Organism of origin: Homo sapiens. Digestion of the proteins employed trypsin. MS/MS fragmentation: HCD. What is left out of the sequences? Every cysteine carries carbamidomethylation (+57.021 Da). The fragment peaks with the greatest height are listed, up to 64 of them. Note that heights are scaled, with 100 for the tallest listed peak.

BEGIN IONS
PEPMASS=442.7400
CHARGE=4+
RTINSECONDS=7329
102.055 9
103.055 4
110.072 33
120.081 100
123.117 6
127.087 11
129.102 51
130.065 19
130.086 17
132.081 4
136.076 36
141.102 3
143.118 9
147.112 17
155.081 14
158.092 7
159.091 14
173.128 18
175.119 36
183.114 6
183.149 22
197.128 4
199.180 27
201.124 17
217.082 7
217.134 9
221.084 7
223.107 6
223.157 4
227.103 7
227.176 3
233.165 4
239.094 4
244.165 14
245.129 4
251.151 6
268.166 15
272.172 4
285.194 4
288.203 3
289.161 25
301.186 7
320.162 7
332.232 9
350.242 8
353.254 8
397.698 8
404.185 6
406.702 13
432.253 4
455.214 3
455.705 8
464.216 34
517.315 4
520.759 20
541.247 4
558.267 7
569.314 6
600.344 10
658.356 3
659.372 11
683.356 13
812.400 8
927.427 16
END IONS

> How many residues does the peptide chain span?
15 residues long.

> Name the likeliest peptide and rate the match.
#1 LGPLFSLLN(+0.98)ENHREK [0.99]

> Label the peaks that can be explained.
147.112: y1, 432.253: y3, 569.314: y4, 683.356: y5, 812.400: y6, 406.702: y6++, 927.427: y7, 464.216: y7++, 520.759: y8++, 268.166: b3, 129.102: y1-H2O, 130.086: y1-NH3, 397.698: y6-H2O++, 455.214: y7-H2O++, 455.705: y7-NH3++, 143.118: a2, 102.055: Imm-E, 110.072: Imm-H, 120.081: Imm-F

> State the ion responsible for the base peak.
The ion Imm-F accounts for m/z 120.081: the immonium ion of phenylalanine.

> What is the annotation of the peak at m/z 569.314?
The peak at m/z 569.314 is the ion y4, which here means the last 4 residues (HREK), charge 1+.